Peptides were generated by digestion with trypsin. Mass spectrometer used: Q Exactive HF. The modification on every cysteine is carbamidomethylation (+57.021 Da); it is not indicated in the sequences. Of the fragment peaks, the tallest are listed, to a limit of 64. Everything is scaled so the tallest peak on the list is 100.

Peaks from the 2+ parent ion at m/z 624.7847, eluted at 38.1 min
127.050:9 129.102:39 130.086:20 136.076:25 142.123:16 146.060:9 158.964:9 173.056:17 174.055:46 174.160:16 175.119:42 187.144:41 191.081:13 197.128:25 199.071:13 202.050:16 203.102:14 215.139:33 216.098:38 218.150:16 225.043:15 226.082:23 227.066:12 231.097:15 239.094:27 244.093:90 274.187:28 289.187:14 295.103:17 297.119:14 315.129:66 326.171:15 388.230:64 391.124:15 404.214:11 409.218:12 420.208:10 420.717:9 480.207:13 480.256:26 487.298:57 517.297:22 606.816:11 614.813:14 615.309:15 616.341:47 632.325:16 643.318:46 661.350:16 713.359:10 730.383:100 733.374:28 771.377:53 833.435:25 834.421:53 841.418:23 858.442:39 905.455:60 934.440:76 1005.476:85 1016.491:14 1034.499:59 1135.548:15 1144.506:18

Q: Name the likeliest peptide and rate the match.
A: NEAYQYAAYR (99%)

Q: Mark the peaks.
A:
175.119,y1
409.218,y3
480.256,y4
643.318,y5
771.377,y6
934.440,y7
1005.476,y8
244.093,b2
315.129,b3
226.082,b2-H2O
227.066,b2-NH3
297.119,b3-H2O
216.098,a2
136.076,Y immonium

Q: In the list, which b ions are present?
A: b2 and b3.

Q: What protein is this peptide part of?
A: Glucose-6-phosphate isomerase (pgi, Q88UI4, Lactiplantibacillus plantarum), residues 248 to 257; the same sequence is also encoded elsewhere (other genes: 1).

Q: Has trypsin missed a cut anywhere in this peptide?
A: The peptide contains none.